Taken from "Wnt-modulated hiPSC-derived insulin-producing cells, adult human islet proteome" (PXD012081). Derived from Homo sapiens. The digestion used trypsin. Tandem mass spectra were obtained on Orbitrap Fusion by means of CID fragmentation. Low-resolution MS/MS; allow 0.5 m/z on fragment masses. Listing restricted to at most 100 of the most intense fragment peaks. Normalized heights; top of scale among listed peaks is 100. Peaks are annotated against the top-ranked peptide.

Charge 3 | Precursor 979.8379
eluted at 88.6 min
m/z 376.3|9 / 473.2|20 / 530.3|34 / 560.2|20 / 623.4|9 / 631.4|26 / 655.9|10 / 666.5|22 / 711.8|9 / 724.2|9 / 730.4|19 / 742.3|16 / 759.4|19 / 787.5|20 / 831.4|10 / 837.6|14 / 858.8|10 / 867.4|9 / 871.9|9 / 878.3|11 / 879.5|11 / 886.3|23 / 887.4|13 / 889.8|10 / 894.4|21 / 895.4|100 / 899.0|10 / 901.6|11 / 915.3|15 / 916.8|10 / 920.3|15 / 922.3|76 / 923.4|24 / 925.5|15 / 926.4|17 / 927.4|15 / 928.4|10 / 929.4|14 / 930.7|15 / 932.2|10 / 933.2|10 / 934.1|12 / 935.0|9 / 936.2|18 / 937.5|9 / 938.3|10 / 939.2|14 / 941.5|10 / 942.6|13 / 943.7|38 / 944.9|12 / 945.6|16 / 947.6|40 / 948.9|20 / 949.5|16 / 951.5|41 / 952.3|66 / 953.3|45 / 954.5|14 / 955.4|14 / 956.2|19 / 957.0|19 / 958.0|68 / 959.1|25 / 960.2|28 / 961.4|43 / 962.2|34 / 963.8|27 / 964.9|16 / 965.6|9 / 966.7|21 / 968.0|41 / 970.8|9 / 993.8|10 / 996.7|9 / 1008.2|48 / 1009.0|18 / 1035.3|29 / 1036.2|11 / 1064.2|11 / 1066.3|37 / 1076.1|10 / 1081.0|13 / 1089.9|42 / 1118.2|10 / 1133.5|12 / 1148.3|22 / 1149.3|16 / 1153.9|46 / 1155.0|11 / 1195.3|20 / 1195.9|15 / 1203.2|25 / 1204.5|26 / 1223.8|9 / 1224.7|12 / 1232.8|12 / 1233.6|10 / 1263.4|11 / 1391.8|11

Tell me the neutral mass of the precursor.
Evaluating 3 × (m/z − 1.00728) gives 2936.492 Da.

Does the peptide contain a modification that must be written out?
Yes. Present: a TMT 6/10/11-plex tag on the N-terminus and a TMT 6/10/11-plex tag on K21.

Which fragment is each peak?
  473.2 y2
  530.3 y3
  631.4 y4
  759.4 y5
  922.3 y6
  1035.3 y7
  1263.4 y9
  1066.3 b7
  1203.2 b8
  730.4 b10²⁺
  837.6 b12²⁺
  895.4 b13²⁺
  952.3 b14²⁺
  1008.2 b15²⁺
  1089.9 b16²⁺
  1153.9 b17²⁺
  1204.5 b18²⁺
  936.2 y14²⁺ or b6-NH3
  923.4 y6 M+1
  1036.2 y7 M+1

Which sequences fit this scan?
[+229.1629]-NTDYTELHQQNTDLIYQTGPK[+229.1629]
Est. probability: 0.99

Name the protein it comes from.
Golgin subfamily A member 5 (GOLGA5, Q8TBA6), residues 39 to 59.